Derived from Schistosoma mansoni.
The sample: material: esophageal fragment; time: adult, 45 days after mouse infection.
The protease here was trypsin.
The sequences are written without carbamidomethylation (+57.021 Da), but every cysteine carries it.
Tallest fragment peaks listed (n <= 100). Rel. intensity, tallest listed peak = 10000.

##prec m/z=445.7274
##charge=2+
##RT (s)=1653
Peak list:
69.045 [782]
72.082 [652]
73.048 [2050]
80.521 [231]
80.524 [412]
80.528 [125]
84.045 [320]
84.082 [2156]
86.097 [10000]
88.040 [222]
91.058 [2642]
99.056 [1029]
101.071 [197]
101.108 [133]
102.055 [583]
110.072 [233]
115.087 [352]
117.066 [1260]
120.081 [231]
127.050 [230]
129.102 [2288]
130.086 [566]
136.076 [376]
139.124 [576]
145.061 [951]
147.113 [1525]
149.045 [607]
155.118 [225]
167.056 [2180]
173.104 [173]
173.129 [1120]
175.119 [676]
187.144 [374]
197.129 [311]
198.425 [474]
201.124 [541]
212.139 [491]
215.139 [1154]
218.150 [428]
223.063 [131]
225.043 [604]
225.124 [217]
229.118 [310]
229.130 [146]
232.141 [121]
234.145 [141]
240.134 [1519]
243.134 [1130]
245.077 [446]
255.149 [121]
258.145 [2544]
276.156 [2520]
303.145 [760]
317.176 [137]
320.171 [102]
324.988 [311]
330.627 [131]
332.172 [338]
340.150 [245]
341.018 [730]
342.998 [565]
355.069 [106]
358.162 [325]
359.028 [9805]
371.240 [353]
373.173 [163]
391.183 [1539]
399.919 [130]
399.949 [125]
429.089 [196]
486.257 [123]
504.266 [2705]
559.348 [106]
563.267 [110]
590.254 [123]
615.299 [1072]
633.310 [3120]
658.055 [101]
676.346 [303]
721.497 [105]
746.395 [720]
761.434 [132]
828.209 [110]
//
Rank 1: GSLEIDEK (99%)
Modified residues: none
Monoisotopic mass: 889.4393 Da
From protein: Phosphatidylinositol transfer protein (A0A3Q0KMP2)
Protein positions: 92-99
Assignments: 84.05 [imm(E-H2O)] | 84.08 [imm(K-NH3)] | 86.10 [imm(L/I)] | 88.04 [imm(D)] | 101.11 [imm(K)] | 102.06 [imm(E)] | 117.07 [a2] | 127.05 [b2-H2O] | 129.10 [y1-H2O] | 130.09 [y1-NH3] | 145.06 [b2] | 147.11 [y1] | 173.13 [int. SL-CO] | 201.12 [int. SL] | 215.14 [int. LE-CO] | 225.12 [int. LE-H2O] | 229.12 [int. ID] | 240.13 [b3-H2O] | 243.13 [int. LE] | 245.08 [int. DE] | 258.15 [b3] | 276.16 [y2] | 340.15 [int. EID-H2O] | 358.16 [int. EID] | 373.17 [y3-H2O] | 391.18 [y3] | 486.26 [y4-H2O] | 504.27 [y4] | 615.30 [b6] | 633.31 [y5] | 746.40 [y6]